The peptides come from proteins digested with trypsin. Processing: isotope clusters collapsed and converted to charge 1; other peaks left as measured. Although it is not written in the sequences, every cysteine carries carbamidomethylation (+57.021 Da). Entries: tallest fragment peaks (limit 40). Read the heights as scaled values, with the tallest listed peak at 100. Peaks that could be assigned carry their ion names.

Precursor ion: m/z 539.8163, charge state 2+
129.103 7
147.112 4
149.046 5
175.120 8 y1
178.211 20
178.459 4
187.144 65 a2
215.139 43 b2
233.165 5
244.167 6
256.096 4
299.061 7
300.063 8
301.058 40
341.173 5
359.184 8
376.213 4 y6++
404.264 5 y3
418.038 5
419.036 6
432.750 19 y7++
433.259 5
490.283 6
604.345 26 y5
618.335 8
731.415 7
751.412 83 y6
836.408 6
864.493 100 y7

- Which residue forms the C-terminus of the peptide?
  That is arginine (R).

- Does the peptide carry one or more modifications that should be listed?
  No modifications to list.

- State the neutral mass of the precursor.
  Computed: 1077.618 Da. Method: (m/z − 1.00728) × 2.

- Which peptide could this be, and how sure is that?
  1. TIIFAETKR (secure)